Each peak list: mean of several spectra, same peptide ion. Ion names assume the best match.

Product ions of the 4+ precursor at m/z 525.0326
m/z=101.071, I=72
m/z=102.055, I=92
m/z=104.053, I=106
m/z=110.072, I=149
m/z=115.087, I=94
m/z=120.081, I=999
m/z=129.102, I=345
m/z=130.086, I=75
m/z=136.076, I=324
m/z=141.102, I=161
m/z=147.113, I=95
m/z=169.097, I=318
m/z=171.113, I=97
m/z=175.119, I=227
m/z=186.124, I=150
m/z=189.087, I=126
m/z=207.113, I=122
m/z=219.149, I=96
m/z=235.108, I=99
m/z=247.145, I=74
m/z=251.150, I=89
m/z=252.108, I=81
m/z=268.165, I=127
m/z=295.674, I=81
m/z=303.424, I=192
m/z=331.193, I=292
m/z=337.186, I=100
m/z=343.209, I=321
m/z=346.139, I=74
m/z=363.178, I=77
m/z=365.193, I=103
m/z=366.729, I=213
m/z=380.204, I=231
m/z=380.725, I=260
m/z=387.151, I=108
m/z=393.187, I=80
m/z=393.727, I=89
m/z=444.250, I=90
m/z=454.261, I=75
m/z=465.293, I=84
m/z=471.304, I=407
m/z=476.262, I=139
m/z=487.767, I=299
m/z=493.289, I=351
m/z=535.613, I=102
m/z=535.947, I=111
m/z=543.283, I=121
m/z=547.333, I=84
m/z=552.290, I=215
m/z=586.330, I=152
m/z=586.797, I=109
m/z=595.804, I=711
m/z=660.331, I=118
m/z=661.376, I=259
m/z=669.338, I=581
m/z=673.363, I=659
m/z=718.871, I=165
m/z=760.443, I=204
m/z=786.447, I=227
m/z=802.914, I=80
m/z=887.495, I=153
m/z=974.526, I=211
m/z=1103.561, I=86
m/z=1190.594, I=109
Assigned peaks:
175.119  y1
343.209  y3
471.304  y4
586.330  y5
673.363  y6
337.186  y6²⁺
786.447  y7
393.727  y7²⁺
887.495  y8
444.250  y8²⁺
974.526  y9
487.767  y9²⁺
1103.561  y10
552.290  y10²⁺
1190.594  y11
595.804  y11²⁺
669.338  y12²⁺
718.871  y13²⁺
802.914  y15²⁺
535.613  y15³⁺
380.204  b3
493.289  b4
247.145  b4²⁺
295.674  b5²⁺
661.376  b6
331.193  b6²⁺
760.443  b7
380.725  b7²⁺
454.261  b8²⁺
543.283  y10-H2O²⁺
586.797  y11-H2O²⁺
660.331  y12-H2O²⁺
363.178  b3-NH3
476.262  b4-NH3
465.293  a4
141.102  internal-PA-CO
169.097  internal-PA
171.113  internal-AV
189.087  internal-ST
207.113  internal-FS-CO
235.108  internal-FS
251.150  internal-HI
252.108  internal-NH
268.165  internal-PAV
365.193  internal-NHI
102.055  imm E
110.072  imm H
120.081  imm F
535.947  y15³⁺ iso1
Sequences that fit: {"KNHIPAVFSESTISDKPAR": "confident, 99%"}
Mods: none
Formula: C92H149N27O29
Calculated mass: 2096.1015 Da
Matched intensity: 83%

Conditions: Sample species: Escherichia coli. Frag. method: HCD.